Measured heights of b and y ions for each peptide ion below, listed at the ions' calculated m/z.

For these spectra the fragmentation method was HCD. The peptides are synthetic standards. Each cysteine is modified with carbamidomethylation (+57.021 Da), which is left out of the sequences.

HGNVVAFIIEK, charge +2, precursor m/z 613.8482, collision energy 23
BEGIN PEAKS
- 147.113;44.87 <y1>
- 195.088;92.58 <b2>
- 276.155;58.59 <y2>
- 309.131;35.45 <b3>
- 363.190;12.62 <b7²⁺>
- 389.239;41.46 <y3>
- 408.199;62.60 <b4>
- 419.732;39.45 <b8²⁺>
- 476.274;29.37 <b9²⁺>
- 502.324;16.49 <y4>
- 507.267;36.11 <b5>
- 578.305;23.16 <b6>
- 649.392;15.52 <y5>
- 720.429;34.06 <y6>
- 725.373;42.09 <b7>
- 819.497;73.39 <y7>
- 838.457;75.29 <b8>
- 918.566;34.38 <y8>
- 951.541;62.26 <b9>
- 1032.609;92.68 <y9>
- 1080.584;43.26 <b10>
- 1089.630;100.00 <y10>
END PEAKS

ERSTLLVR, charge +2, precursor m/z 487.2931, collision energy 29
BEGIN PEAKS
- 175.119;58.45 <y1>
- 274.187;8.75 <y2>
- 286.151;9.52 <b2>
- 350.703;2.88 <b6²⁺>
- 373.183;2.47 <b3>
- 387.271;13.05 <y3>
- 422.772;100.00 <y7²⁺>
- 474.231;1.06 <b4>
- 500.355;10.02 <y4>
- 587.315;14.59 <b5>
- 601.403;12.20 <y5>
- 688.435;39.40 <y6>
- 700.399;37.48 <b6>
- 799.467;32.25 <b7>
END PEAKS

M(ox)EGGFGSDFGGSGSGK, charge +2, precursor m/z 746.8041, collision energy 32
BEGIN PEAKS
- 147.113;29.93 <y1>
- 204.134;18.76 <y2>
- 277.085;24.87 <b2>
- 348.188;21.07 <y4>
- 492.241;23.77 <y6>
- 549.263;68.02 <y7>
- 696.331;47.58 <y8>
- 811.358;25.76 <y9>
- 898.390;28.96 <y10>
- 955.412;100.00 <y11>
- 1102.480;17.22 <y12>
- 1159.501;30.30 <y13>
- 1216.523;35.69 <y14>
END PEAKS

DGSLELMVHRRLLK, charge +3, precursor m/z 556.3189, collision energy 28
BEGIN PEAKS
- 147.113;9.10 <y1>
- 173.056;18.93 <b2>
- 260.088;22.22 <b3>
- 260.197;2.43 <y2>
- 343.245;0.66 <y5²⁺>
- 373.172;2.32 <b4>
- 411.775;1.81 <y6²⁺>
- 461.309;4.75 <y7²⁺>
- 502.214;1.52 <b5>
- 526.829;11.94 <y8²⁺>
- 583.371;45.29 <y9²⁺>
- 647.892;100.00 <y10²⁺>
- 704.435;65.43 <y11²⁺>
- 747.951;37.01 <y12²⁺>
- 760.922;2.05 <b13²⁺>
- 776.461;7.42 <y13²⁺>
END PEAKS

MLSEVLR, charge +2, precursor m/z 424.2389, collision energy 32
BEGIN PEAKS
- 175.119;17.94 <y1>
- 245.132;7.08 <b2>
- 288.203;4.25 <y2>
- 332.164;0.98 <b3>
- 387.271;12.43 <y3>
- 516.314;15.89 <y4>
- 603.346;100.00 <y5>
- 716.430;28.91 <y6>
END PEAKS

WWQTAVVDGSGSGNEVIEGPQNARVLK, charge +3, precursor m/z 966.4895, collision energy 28
BEGIN PEAKS
- 147.113;3.59 <y1>
- 260.197;3.44 <y2>
- 359.265;2.58 <y3>
- 373.166;53.47 <b2>
- 463.283;4.57 <y8²⁺>
- 491.793;9.52 <y9²⁺>
- 501.224;24.33 <b3>
- 515.366;3.95 <y4>
- 556.315;5.79 <y10²⁺>
- 586.404;3.92 <y5>
- 602.272;9.64 <b4>
- 612.857;4.85 <y11²⁺>
- 662.391;2.81 <y12²⁺>
- 673.309;11.86 <b5>
- 700.446;3.18 <y6>
- 772.378;13.98 <b6>
- 812.444;6.30 <y15²⁺>
- 855.960;5.40 <y16²⁺>
- 871.446;6.27 <b7>
- 884.471;14.50 <y17²⁺>
- 925.558;9.37 <y8>
- 927.987;11.97 <y18²⁺>
- 956.498;66.50 <y19²⁺>
- 982.579;40.58 <y9>
- 1014.011;83.01 <y20²⁺>
- 1063.545;100.00 <y21²⁺>
- 1111.622;29.13 <y10>
- 1113.080;80.47 <y22²⁺>
- 1148.598;43.07 <y23²⁺>
- 1199.122;68.46 <y24²⁺>
- 1224.706;23.21 <y11>
- 1263.151;50.05 <y25²⁺>
- 1323.774;8.01 <y12>
- 1356.191;5.33 <y26²⁺>
END PEAKS

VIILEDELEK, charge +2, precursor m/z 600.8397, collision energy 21
BEGIN PEAKS
- 147.113;2.67 <y1>
- 213.160;82.86 <b2>
- 276.155;1.97 <y2>
- 326.244;29.91 <b3>
- 389.239;1.22 <y3>
- 438.221;0.40 <y7²⁺>
- 439.328;8.73 <b4>
- 494.763;37.52 <y8²⁺>
- 518.282;1.71 <y4>
- 551.306;4.77 <y9²⁺>
- 568.370;2.98 <b5>
- 633.309;8.55 <y5>
- 683.397;0.68 <b6>
- 762.352;30.30 <y6>
- 812.440;0.97 <b7>
- 875.436;47.09 <y7>
- 925.524;0.96 <b8>
- 988.520;100.00 <y8>
- 1054.567;1.64 <b9>
- 1101.604;2.95 <y9>
END PEAKS

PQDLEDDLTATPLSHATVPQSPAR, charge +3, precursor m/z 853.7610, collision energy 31
BEGIN PEAKS
- 175.119;20.74 <y1>
- 226.119;65.77 <b2>
- 341.146;57.37 <b3>
- 343.209;10.05 <y3>
- 430.241;7.21 <y4>
- 454.230;17.38 <b4>
- 532.286;18.81 <y10²⁺>
- 558.299;2.73 <y5>
- 575.802;12.49 <y11²⁺>
- 583.272;14.83 <b5>
- 655.352;100.00 <y6>
- 680.870;41.99 <y13²⁺>
- 698.299;12.72 <b6>
- 731.394;14.01 <y14²⁺>
- 754.421;13.28 <y7>
- 766.913;8.17 <y15²⁺>
- 813.326;12.99 <b7>
- 817.436;19.25 <y16²⁺>
- 852.907;6.96 <b16²⁺>
- 855.468;47.75 <y8>
- 873.979;10.10 <y17²⁺>
- 903.431;4.22 <b17²⁺>
- 926.505;35.16 <y9>
- 931.492;12.48 <y18²⁺>
- 989.005;10.66 <y19²⁺>
- 1063.564;15.62 <y10>
- 1110.069;6.72 <y21²⁺>
- 1150.596;11.36 <y11>
- 1167.582;18.37 <y22²⁺>
- 1199.543;5.05 <b11>
- 1231.612;5.02 <y23²⁺>
- 1263.680;4.73 <y12>
- 1360.733;27.25 <y13>
- 1461.781;5.58 <y14>
- 1532.818;4.80 <y15>
END PEAKS

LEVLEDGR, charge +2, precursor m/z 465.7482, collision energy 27
BEGIN PEAKS
- 175.119;8.57 <y1>
- 232.140;18.12 <y2>
- 243.134;77.10 <b2>
- 342.202;15.69 <b3>
- 344.685;6.72 <y6²⁺>
- 347.167;8.36 <y3>
- 476.210;32.10 <y4>
- 584.329;6.24 <b5>
- 589.294;53.42 <y5>
- 688.362;100.00 <y6>
- 817.405;22.78 <y7>
END PEAKS

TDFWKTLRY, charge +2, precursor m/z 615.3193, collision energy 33
BEGIN PEAKS
- 182.081;3.10 <y1>
- 217.082;41.53 <b2>
- 338.182;6.49 <y2>
- 340.708;3.18 <y5²⁺>
- 364.150;24.90 <b3>
- 433.748;13.61 <y6²⁺>
- 451.266;9.89 <y3>
- 507.282;36.47 <y7²⁺>
- 524.782;10.24 <b8²⁺>
- 550.230;6.05 <b4>
- 552.314;69.14 <y4>
- 564.795;14.94 <y8²⁺>
- 678.325;1.01 <b5>
- 680.409;100.00 <y5>
- 779.372;1.72 <b6>
- 866.488;56.64 <y6>
- 1013.557;16.77 <y7>
- 1128.584;3.04 <y8>
END PEAKS

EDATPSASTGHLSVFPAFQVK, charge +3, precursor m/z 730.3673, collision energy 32
BEGIN PEAKS
- 147.113;16.36 <y1>
- 245.077;38.84 <b2>
- 246.181;16.11 <y2>
- 316.114;27.64 <b3>
- 345.203;6.94 <y6²⁺>
- 374.240;10.34 <y3>
- 417.162;12.32 <b4>
- 521.308;11.32 <y4>
- 636.859;5.14 <y11²⁺>
- 677.318;2.55 <b14²⁺>
- 689.398;56.93 <y6>
- 715.893;5.46 <y13²⁺>
- 759.409;9.52 <y14²⁺>
- 794.928;11.83 <y15²⁺>
- 836.466;30.71 <y7>
- 838.444;22.68 <y16²⁺>
- 886.970;100.00 <y17²⁺>
- 935.535;10.25 <y8>
- 937.494;21.23 <y18²⁺>
- 973.013;3.62 <y19²⁺>
- 1022.567;35.21 <y9>
- 1135.651;17.16 <y10>
- 1329.731;6.92 <y12>
END PEAKS

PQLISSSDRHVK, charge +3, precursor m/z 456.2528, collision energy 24
BEGIN PEAKS
- 147.113;15.98 <y1>
- 226.119;37.74 <b2>
- 246.181;5.68 <y2>
- 270.174;8.35 <y4²⁺>
- 339.203;10.43 <b3>
- 458.236;11.88 <y8²⁺>
- 514.778;25.12 <y9²⁺>
- 539.341;2.06 <y4>
- 561.289;22.29 <b10²⁺>
- 571.320;100.00 <y10²⁺>
- 610.823;13.17 <b11²⁺>
- 626.351;9.95 <b6>
- 635.349;53.66 <y11²⁺>
- 741.400;2.00 <y6>
- 828.410;2.57 <b8>
- 828.432;2.57 <y7>
- 915.464;6.67 <y8>
END PEAKS

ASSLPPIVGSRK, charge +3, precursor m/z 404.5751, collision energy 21
BEGIN PEAKS
- 147.113;0.09 <y1>
- 159.076;8.13 <b2>
- 224.137;0.16 <y4²⁺>
- 246.108;0.75 <b3>
- 273.672;1.34 <y5²⁺>
- 359.193;0.64 <b4>
- 378.740;2.40 <y7²⁺>
- 390.246;0.17 <y3>
- 427.266;100.00 <y8²⁺>
- 447.267;3.90 <y4>
- 456.245;0.89 <b5>
- 483.808;6.82 <y9²⁺>
- 527.324;20.85 <y10²⁺>
- 546.336;3.95 <y5>
- 570.840;12.40 <y11²⁺>
- 659.420;0.85 <y6>
- 666.382;0.71 <b7>
- 756.473;4.84 <y7>
- 853.525;4.11 <y8>
END PEAKS